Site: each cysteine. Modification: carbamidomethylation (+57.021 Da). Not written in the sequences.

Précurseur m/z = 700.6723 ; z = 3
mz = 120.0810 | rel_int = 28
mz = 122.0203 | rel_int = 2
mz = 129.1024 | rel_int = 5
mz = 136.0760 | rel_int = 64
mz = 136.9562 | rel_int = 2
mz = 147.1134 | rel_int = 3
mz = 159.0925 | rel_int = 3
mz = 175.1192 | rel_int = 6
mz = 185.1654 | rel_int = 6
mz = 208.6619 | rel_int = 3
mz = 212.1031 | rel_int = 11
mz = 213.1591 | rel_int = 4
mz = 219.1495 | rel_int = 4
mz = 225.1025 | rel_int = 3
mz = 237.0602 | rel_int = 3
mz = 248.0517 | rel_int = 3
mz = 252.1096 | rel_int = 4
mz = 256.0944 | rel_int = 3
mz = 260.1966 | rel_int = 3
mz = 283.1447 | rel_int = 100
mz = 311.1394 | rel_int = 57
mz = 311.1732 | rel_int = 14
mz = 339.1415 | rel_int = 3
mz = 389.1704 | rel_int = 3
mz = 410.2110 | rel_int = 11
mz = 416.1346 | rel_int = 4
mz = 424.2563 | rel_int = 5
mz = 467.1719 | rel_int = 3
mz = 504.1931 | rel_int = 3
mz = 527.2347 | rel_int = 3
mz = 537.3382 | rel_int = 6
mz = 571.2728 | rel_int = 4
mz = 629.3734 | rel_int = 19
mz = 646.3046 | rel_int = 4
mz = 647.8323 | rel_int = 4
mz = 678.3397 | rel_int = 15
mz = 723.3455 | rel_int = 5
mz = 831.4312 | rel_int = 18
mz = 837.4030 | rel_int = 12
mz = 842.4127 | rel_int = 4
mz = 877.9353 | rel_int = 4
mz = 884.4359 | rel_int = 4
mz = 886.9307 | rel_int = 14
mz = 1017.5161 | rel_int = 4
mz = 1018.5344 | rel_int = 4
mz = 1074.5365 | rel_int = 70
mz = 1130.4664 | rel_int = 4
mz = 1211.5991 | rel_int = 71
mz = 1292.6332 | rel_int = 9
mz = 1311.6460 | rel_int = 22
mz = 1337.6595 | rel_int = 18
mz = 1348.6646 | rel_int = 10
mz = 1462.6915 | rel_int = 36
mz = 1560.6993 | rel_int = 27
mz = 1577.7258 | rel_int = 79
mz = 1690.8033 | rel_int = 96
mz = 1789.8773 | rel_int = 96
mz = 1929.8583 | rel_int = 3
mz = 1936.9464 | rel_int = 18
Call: YFVIN(deam)NHHGWSDLNVQR (0.50) or YFVINN(deam)HHGWSDLNVQR (0.45)
Too few site-determining ions to place the modification firmly.
Source protein: Protein farnesyltransferase/geranylgeranyltransferase type-1 subunit alpha (LOC113498340, A0A7E5W1G5)
Location: 189-205
Precursor neutral mass: 2098.995 Da
Explained peaks under the best match:
283.14	a2+
1690.80	y14+
1789.88	y15+
1577.73	y13+
1211.60	y10+
1074.54	y9+
136.08	imm(Y)
311.14	b2+
1462.69	y12+
120.08	imm(F)
1560.70	y13-NH3+
629.37	y5+
831.43	y7+
1936.95	y16+
886.93	y15-NH3++
837.40	y14-NH3++
410.21	b3+
1348.66	y11+
175.12	y1+
185.17	internal VI-CO
723.35	y12-NH3++
1017.52	y8+
252.11	internal NH
213.16	internal VI
389.17	internal NHH
504.19	internal N(deam)NHH
159.09	imm(W)

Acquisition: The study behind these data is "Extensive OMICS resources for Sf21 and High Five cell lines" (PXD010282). The study's record names Spodoptera frugiperda and Trichoplusia ni. Sample details: strain: High Five; material: cells; extract: tryptic peptides, high pH reversed-phase prefractionated; method: MaxQuant Andromeda peak list, HCD FTMS. Proteins were subjected to digestion with trypsin. Fragment peaks have been charge-reduced to 1+ wherever their charge could be determined.